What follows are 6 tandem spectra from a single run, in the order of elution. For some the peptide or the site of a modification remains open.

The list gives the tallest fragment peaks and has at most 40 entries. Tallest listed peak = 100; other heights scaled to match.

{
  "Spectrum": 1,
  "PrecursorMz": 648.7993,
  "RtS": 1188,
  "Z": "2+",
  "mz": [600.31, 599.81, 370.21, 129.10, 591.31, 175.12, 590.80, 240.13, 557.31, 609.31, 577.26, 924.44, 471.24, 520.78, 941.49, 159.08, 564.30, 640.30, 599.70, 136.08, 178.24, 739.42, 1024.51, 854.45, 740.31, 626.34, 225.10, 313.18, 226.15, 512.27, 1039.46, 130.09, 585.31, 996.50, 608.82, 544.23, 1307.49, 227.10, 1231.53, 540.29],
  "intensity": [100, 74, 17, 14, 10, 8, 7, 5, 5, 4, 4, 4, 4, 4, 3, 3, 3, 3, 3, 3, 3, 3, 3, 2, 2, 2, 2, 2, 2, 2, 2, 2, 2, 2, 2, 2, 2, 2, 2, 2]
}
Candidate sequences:
1) ASVSDLS(+79.97)PRER: near certain, 99%
Modified residues: phosphorylation on S7; Formula: C49H86N17O22P; Error: -2.3 ppm; Matched intensity: 75%; Observed mass: 1295.584 Da
Assignments:
- b(2), 159.08
- y(1), 175.12
- b(3)-H2O, 240.13
- y(6)-H3PO4++, 370.21
- y(8)-H3PO4++, 471.24
- y(9)-H3PO4++, 520.78
- y(4)-NH3, 540.29
- y(4), 557.31
- y(10)-H3PO4++, 564.30
- precursor-H3PO4++, 599.81
- precursor-H3PO4++ isotope, 600.31
- y(5)-H3PO4, 626.34
- y(6)-H3PO4, 739.42
- y(7)-H3PO4, 854.45
- y(8)-H3PO4, 941.49
- b(10)-H3PO4, 1024.51
- y(8), 1039.46

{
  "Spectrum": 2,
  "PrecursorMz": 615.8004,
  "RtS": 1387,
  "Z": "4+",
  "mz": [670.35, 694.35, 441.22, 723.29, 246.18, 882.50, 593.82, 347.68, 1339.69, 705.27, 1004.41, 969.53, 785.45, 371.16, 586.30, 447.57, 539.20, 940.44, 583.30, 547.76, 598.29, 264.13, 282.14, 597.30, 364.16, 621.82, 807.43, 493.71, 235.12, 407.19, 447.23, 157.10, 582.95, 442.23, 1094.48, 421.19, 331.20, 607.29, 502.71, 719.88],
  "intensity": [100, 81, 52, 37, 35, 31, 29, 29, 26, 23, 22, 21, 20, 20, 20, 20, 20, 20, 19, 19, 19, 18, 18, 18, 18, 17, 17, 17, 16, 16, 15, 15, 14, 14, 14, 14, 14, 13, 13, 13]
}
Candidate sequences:
1) RS(+79.97)SQPSPTTVPASDSPPAKQDVK: toss-up, 45%
2) RSS(+79.97)QPSPTTVPASDSPPAKQDVK: toss-up, 45%
Observed mass: 2459.172 Da
Assignments (best match):
- y(2), 246.18
- internal PSP-H2O, 264.13
- internal PSP, 282.14
- internal PASD, 371.16
- b(4)-H3PO4, 441.22
- y(13)+++, 447.23
- y(13)+++ isotope, 447.57
- b(9)-H2O++, 502.71
- b(4), 539.20
- y(11)++, 586.30
- y(12)++, 621.82
- y(13)++, 670.35
- b(6)-H2O, 705.27
- y(14)++, 719.88
- b(6), 723.29
- y(7), 785.45
- y(8), 882.50
- y(9), 969.53
- b(9)-H2O, 1004.41
- y(13), 1339.69

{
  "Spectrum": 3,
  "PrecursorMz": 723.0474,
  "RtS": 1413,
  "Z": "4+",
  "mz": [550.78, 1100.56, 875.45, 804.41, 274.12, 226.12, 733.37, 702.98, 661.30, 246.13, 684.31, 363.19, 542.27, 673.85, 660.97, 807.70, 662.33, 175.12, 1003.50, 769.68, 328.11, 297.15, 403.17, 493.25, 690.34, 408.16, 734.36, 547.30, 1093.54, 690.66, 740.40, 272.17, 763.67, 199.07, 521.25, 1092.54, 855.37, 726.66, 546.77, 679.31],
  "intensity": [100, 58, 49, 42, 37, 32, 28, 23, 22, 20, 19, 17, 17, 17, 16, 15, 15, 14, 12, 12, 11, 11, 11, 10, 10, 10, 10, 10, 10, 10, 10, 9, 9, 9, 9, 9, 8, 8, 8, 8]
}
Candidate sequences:
1) IC(+57.02)LEAGS(+79.97)PTGSGDQS(+79.97)SRGEDAEGHRR: long shot, 15%
2) IC(+57.02)LEAGS(+79.97)PTGS(+79.97)GDQSSRGEDAEGHRR: long shot, 15%
3) IC(+57.02)LEAGS(+79.97)PTGSGDQSS(+79.97)RGEDAEGHRR: long shot, 15%
4) IC(+57.02)LEAGS(+79.97)PT(+79.97)GSGDQSSRGEDAEGHRR: long shot, 5%
Observed mass: 2888.160 Da
Assignments (best match):
- y(1), 175.12
- a(2), 246.13
- b(2), 274.12
- y(6)++, 363.19
Looks chimeric with: ESEPQAAADATEVK, charge 2, m/z 723.34; its peaks: y(6) 662.33, y(7) 733.37, y(8) 804.41, y(9) 875.45, y(10) 1003.50, y(11) 1100.56

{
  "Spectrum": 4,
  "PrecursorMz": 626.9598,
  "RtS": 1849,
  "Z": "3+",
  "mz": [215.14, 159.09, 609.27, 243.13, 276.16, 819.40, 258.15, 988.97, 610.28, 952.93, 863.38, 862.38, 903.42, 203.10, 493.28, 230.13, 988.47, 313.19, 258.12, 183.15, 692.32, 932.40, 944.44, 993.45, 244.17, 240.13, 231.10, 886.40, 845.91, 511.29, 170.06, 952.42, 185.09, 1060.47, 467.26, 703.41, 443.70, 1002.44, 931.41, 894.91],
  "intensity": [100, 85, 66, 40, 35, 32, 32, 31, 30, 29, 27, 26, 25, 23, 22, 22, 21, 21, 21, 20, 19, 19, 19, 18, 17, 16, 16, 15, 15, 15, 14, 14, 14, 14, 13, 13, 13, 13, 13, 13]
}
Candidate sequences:
1) TEKNHFESSPLPTS(+79.97)PK: very likely, 90%
Modified residues: phosphorylation on S14; Formula: C79H124N21O30P; Error: +0.8 ppm; Matched intensity: 25%; Observed mass: 1877.858 Da
Assignments:
- a(2), 203.10
- b(2), 231.10
- y(2), 244.17
- y(3)-H3PO4, 313.19
- b(7)++, 443.70
- y(5)-H3PO4, 511.29
- y(5), 609.27
- y(7), 819.40
- b(7), 886.40
- y(9), 993.45
- b(9), 1060.47

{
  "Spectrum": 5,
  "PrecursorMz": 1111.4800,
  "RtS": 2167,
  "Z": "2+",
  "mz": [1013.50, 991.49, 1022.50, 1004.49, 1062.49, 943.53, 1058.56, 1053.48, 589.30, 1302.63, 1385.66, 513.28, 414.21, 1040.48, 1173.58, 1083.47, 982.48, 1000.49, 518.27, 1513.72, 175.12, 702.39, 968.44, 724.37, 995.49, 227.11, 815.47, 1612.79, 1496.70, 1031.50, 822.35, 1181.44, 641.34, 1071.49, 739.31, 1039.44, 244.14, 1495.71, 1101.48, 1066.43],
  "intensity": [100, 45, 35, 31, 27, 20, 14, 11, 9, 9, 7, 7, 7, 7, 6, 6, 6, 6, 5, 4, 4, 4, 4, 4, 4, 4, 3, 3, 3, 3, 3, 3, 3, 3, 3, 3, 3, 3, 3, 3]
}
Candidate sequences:
1) SRTS(+79.97)VQT(+79.97)EDDQLIAGQSAR: likely, 70%
2) SRT(+79.97)SVQT(+79.97)EDDQLIAGQSAR: long shot, 30%
Observed mass: 2220.945 Da
Assignments (best match):
- y(1), 175.12
- b(2)-NH3, 227.11
- b(2), 244.14
- b(4)-H3PO4, 414.21
- b(5)-H3PO4, 513.28
- y(5), 518.27
- y(6), 589.30
- b(6)-H3PO4, 641.34
- y(7), 702.39
- b(6), 739.31
- y(8), 815.47
- b(7)-H3PO4, 822.35
- y(9), 943.53
- y(10), 1058.56
- precursor-H3PO4++, 1062.49
- y(11), 1173.58
- b(10)-H3PO4, 1181.44
- y(12), 1302.63
- y(13)-H3PO4, 1385.66
- y(14)-H3PO4, 1513.72
- y(15)-H3PO4, 1612.79

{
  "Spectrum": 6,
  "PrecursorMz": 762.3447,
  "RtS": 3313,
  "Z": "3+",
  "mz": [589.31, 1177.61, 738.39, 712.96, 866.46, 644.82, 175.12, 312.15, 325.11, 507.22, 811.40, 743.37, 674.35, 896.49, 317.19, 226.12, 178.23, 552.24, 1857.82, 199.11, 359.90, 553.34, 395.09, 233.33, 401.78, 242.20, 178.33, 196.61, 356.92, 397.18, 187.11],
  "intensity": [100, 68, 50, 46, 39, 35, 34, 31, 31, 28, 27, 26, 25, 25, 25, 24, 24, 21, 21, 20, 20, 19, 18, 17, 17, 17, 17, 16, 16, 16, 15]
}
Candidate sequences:
1) (-17.03)-QSLS(+79.97)SADNLEPDVQGHQVAAR: toss-up, 45%
2) (-17.03)-QSLSS(+79.97)ADNLEPDVQGHQVAAR: toss-up, 40%
Observed mass: 2284.012 Da
Assignments (best match):
- y(1), 175.12
- b(3), 312.15
- y(3), 317.19
- y(11)++, 589.31
- y(12)-H2O++, 644.82
- y(7), 738.39
- y(8), 866.46
- y(11), 1177.61

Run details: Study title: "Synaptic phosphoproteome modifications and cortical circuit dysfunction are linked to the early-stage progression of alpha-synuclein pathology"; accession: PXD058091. Sample species: Mus musculus. The sample: strain: C57; material: sensorimotor cortex homogenate; treatment: alpha-synuclein preformed fibrils; time: 3 months post-injection; extract: phosphopeptide enrichment (PolyMAC). enzyme=trypsin. Fragmentation by HCD; spectra measured on Orbitrap Fusion Lumos.